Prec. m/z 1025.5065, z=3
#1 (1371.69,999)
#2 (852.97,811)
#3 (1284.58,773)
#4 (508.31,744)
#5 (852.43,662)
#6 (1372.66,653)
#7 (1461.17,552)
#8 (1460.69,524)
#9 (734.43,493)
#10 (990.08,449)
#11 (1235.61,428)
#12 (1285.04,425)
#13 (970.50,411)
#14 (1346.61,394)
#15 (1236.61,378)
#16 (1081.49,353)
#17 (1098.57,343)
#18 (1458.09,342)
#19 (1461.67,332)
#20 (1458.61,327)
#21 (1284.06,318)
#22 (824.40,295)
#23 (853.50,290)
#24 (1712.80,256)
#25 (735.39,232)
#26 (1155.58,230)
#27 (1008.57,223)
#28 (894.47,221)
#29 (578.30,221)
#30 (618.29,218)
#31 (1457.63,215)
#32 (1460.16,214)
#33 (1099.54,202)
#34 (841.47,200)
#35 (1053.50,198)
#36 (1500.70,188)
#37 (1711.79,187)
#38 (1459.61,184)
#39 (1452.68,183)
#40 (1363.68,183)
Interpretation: (tmtpro)-TQTVC(cam)NFTDGALVQHQEW(diox)DGK(tmtpro)
Chance of being right: 85%
PTMs: a TMTpro tag on the N-terminus, carbamidomethylation on C5, dioxidation on W18 and a TMTpro tag on K21; Elemental formula: C120[13C]14H206N32[15N]4O44S; Monoisotopic mass: 3073.5060 Da; Backbone bonds with an ion: 11 of 20; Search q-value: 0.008; Order not shown by the fragments: T1-V4, T8-D9, G10-V13, W18-D19, G20-K21
Explained peaks:
508.31 y2
841.47 y4
970.50 y5
1098.57 y6
1235.61 y7
1363.68 y8
852.43 y12 2+
734.43 b4
894.47 b5
1008.57 b6
1155.58 b7
578.30 b7 2+
1371.69 b9
1711.79 b13
1053.50 b16 2+
1284.58 b19 2+
1081.49 y6-NH3
1346.61 y8-NH3
618.29 y7 2+ or b3-NH3
824.40 y4-NH3 or y11 2+
735.39 b4 isotope
1099.54 y6 isotope
1236.61 y7 isotope
1372.66 b9 isotope

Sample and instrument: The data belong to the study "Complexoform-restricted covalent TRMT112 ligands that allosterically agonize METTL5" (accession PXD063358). Organism of origin: Homo sapiens. Sample conditions: strain: Ramos; material: cells; extract: streptavidin enrichment of probe-labelled proteins (protein-directed ABPP); method: TMT multiplex, MS3, Orbitrap; multiplexed conditions: DMSO or competitors FWG-1A, FWG-1B, FWG-2A, FWG-2B (50 µM, 3 h) followed by alkyne probes FWG-3A, FWG-3B, FWG-4A, FWG-4B (10 µM, 1 h); fraction: 07. The protein sample was treated with trypsin for digestion. MS2 fragmentation method: CID. Fragment m/z values are accurate only to about 0.5.